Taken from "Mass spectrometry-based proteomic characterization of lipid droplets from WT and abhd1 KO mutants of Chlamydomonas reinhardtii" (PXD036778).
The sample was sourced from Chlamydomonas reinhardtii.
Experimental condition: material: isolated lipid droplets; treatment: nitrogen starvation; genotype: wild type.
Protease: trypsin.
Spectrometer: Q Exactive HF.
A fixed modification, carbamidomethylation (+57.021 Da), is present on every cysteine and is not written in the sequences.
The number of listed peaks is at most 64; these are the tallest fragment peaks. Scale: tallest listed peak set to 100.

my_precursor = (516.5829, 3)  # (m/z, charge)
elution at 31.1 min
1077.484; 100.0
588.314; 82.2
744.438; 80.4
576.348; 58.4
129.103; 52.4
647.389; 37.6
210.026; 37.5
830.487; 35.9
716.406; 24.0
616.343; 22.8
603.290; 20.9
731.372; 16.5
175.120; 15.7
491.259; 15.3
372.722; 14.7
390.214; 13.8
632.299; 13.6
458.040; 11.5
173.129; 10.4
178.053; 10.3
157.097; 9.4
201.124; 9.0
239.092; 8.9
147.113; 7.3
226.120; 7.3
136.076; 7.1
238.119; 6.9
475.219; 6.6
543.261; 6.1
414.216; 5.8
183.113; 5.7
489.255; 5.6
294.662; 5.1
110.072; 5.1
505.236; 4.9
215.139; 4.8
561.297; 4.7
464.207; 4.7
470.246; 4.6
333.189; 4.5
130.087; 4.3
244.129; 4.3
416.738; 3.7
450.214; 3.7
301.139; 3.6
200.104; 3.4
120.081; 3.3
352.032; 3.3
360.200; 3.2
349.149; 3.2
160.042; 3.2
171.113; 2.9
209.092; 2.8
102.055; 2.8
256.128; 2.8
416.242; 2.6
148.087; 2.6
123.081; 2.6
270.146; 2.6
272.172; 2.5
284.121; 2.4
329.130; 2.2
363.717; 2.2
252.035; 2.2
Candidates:
1) GVADKSGSEEPTGWK (99%)
Mods: none; Theoretical neutral mass: 1546.7264 Da; Precursor mass error: +0.3 ppm; Explained intensity: 38%; Backbone bonds with an ion: 8 of 14; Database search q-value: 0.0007; Protein match: Glycerol-3-phosphate acyltransferase (CHLRE_06g273250v5, H9CTH0); Residues: 431-445; Protein's organism: Chlamydomonas reinhardtii
Fragment annotation: y10 = 1077.484; y5 = 588.314; a2 = 129.103; y11(2+) = 603.290; y4 = 491.259; y3 = 390.214; b2 = 157.097; y1 = 147.113; int PTG-H2O = 238.119; y5(2+) = 294.662; y2 = 333.189; y1-NH3 = 130.087; immonium E = 102.055; int PTG = 256.128